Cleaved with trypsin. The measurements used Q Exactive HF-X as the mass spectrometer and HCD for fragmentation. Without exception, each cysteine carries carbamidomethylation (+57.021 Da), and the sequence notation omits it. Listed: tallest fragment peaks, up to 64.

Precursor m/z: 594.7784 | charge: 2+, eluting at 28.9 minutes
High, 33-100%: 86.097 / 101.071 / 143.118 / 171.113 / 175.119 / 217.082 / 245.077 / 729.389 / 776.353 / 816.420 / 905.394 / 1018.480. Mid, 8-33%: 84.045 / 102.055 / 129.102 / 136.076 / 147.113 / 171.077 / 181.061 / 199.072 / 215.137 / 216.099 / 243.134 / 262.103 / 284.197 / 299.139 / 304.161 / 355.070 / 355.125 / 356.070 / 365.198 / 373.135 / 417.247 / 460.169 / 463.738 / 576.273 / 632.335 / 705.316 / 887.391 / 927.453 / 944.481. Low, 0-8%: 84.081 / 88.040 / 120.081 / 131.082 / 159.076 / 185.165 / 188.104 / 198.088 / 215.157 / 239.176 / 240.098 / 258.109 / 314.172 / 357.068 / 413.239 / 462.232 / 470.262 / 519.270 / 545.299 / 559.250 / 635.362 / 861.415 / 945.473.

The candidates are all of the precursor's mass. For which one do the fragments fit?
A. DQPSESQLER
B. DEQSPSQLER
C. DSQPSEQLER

Choice B, DEQSPSQLER.

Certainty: 99%
Marked peaks: 84.045 immonium E-H2O, 86.097 immonium L/I, 88.040 a1+, 101.071 immonium Q, 102.055 immonium E, 175.119 y1+, 217.082 a2+, 245.077 b2+, 304.161 y2+, 355.125 b3-H2O+, 365.198 y6++, 373.135 b3+, 417.247 y3+, 460.169 b4+, 463.738 y8-H2O++, 545.299 y4+, 632.335 y5+, 729.389 y6+, 816.420 y7+, 927.453 y8-NH3+, 944.481 y8+
Apparently also in the isolation window: AVLEAENSAER [z=2] - 171.113 b2+, 284.197 b3+, 413.239 b4+, 462.232 y4+, 576.273 y5+, 705.316 y6+, 776.353 y7+, 905.394 y8+, 1018.480 y9+